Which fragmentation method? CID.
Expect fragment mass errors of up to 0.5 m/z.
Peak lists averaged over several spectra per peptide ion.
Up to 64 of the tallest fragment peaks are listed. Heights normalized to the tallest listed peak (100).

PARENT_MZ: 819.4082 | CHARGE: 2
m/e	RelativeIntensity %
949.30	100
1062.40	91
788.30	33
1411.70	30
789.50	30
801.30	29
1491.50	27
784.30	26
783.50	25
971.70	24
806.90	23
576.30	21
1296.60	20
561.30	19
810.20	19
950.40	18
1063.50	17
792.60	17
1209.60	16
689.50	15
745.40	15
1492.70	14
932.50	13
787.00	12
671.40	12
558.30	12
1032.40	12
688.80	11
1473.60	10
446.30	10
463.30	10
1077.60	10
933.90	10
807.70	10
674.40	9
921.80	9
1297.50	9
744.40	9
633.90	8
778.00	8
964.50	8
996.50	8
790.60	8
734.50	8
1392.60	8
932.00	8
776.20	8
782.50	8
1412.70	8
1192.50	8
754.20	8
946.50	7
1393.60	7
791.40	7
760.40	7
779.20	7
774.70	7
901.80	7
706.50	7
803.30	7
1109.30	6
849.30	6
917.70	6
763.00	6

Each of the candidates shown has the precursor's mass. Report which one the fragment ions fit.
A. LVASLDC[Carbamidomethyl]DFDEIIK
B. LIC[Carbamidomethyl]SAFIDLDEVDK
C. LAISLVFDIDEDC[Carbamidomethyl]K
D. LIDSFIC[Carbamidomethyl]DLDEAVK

D: LIDSFIC[Carbamidomethyl]DLDEAVK. How many b and y ions match? 3 for A, 5 for B, 4 for C and 19 for D.

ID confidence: almost certain
Peak labels: 446.30 is y4 | 561.30 is y5 | 674.40 is y6 | 949.30 is y8 | 1062.40 is y9 | 1209.60 is y10 | 1296.60 is y11 | 1411.70 is y12 | 706.50 is y12 2+ | 763.00 is y13 2+ | 576.30 is b5 | 689.50 is b6 | 849.30 is b7 | 964.50 is b8 | 1077.60 is b9 | 1392.60 is b12 | 932.50 is y8-NH3 | 558.30 is b5-H2O | 671.40 is b6-H2O | 946.50 is b8-H2O | 1473.60 is b13-H2O | 950.40 is y8 isotope | 1063.50 is y9 isotope | 1297.50 is y11 isotope | 1412.70 is y12 isotope